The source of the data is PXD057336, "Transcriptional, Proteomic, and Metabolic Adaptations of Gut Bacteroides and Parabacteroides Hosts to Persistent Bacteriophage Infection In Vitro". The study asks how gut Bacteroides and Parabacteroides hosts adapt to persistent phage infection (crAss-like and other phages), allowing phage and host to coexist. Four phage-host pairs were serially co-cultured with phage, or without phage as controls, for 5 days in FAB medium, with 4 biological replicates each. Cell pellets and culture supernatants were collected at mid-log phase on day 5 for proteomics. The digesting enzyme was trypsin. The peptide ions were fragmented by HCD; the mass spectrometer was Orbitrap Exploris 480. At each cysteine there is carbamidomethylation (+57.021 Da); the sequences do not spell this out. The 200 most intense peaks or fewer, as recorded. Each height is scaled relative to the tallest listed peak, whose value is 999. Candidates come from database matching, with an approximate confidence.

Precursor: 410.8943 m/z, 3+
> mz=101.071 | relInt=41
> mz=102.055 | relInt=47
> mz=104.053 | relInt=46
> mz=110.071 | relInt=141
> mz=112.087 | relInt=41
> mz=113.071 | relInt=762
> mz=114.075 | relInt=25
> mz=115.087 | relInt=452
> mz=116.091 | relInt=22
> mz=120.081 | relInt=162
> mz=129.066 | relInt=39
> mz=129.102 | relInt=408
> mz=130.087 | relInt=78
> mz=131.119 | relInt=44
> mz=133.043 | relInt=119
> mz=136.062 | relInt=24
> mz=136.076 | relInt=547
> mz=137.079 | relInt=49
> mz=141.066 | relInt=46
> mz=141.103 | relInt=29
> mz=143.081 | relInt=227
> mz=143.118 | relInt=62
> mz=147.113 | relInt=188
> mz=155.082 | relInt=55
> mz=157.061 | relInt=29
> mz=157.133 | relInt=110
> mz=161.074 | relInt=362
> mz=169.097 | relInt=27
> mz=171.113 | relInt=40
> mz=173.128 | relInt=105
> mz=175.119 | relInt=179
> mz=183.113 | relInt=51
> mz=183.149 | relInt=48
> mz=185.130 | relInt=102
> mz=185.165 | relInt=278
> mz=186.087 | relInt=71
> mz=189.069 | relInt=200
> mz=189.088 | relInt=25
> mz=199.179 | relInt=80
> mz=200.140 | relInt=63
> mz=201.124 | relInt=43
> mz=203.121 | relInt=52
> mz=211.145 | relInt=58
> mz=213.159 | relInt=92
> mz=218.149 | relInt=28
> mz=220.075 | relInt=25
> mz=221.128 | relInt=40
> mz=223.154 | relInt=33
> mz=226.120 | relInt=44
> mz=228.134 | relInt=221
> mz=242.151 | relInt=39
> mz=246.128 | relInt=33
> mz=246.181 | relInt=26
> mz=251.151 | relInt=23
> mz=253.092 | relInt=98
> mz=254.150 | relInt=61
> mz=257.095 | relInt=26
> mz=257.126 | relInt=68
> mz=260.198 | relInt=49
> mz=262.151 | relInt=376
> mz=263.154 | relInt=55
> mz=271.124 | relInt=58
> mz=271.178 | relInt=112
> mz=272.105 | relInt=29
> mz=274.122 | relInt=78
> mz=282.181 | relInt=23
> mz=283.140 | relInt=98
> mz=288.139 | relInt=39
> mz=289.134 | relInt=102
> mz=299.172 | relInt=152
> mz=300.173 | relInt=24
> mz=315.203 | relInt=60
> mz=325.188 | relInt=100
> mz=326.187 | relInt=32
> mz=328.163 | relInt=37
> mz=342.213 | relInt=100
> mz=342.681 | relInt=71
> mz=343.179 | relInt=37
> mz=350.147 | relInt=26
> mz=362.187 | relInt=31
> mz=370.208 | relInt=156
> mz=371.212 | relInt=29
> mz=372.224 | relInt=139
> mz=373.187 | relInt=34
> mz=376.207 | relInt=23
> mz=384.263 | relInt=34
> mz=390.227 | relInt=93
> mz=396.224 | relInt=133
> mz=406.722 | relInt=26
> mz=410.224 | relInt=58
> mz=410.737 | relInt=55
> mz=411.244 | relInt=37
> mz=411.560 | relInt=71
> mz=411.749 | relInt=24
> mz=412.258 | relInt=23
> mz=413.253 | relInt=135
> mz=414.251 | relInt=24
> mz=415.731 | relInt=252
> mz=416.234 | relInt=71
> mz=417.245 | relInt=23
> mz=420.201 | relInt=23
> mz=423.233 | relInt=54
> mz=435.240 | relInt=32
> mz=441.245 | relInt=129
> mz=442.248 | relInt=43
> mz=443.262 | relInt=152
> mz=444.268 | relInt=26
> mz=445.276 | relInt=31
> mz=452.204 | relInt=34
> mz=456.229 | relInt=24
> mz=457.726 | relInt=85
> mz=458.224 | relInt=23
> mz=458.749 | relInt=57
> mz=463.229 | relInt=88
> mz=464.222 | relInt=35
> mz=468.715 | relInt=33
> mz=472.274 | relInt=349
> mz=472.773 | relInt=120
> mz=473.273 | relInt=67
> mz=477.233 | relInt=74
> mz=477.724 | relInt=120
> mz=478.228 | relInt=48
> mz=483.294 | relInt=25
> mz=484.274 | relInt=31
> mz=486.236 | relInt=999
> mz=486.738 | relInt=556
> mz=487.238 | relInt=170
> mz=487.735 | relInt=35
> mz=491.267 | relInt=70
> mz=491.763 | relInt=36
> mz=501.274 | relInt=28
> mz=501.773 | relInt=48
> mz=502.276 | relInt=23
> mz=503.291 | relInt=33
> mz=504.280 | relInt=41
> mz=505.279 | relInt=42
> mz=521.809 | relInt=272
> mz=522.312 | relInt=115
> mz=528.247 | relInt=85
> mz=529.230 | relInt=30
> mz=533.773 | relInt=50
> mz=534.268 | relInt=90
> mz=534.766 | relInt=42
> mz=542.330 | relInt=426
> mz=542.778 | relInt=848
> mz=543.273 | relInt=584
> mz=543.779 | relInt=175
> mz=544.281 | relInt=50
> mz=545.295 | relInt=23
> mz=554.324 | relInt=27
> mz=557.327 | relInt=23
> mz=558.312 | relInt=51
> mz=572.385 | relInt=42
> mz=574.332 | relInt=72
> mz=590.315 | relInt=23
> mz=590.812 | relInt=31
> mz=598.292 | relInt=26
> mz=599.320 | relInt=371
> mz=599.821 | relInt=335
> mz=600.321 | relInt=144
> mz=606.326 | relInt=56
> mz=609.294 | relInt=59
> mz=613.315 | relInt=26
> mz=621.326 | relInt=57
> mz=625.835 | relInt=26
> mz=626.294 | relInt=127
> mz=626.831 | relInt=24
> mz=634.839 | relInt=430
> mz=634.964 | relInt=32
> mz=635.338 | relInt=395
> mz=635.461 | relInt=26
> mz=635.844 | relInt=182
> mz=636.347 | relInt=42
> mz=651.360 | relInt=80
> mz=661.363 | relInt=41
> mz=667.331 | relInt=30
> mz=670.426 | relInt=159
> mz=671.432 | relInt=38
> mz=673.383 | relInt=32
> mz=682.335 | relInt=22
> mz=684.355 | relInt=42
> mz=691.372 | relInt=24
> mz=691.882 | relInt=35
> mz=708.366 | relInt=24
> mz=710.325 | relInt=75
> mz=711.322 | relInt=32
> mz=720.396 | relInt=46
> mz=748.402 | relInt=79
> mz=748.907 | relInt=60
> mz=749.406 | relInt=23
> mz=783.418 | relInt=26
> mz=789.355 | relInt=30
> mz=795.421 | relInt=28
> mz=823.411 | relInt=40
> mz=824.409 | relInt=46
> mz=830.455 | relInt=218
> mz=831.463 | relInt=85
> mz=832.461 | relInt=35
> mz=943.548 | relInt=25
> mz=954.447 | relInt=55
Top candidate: GMVLCKPGQIK, confident
Modified residues: only the fixed ones
Formula: C53H95N15O14S2
Monoisotopic mass: 1229.6624 Da
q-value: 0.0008
Residues whose order the peaks leave open: G1-M2, G8-Q9
Matched peaks: y5 (542.330), y1-H2O (129.102), a2 (161.074), y8^2 (472.274), y9^2 (521.809), y7^2 (415.731), y7 (830.455), b2 (189.069), y1 (147.113), y6 (670.426), internal GQI (299.172), internal PGQI (396.224), y8^2 iso1 (472.773), immonium C(cam) (133.043), y9^2 iso1 (522.312), internal PGQ (283.140), b10-NH3^2 (534.268), y7 iso1 (831.463), y1-NH3 (130.087), y7^2 iso1 (416.234), y8^2 iso2 (473.273), b9-NH3 (954.447), y2 (260.198), immonium M (104.053), b10-NH3^2 iso1 (534.766), immonium Q (101.071), b3 (288.139), y6 iso1 (671.432), y7 iso2 (832.461), y4 (445.276), y8 (943.548), internal GQI iso1 (300.173)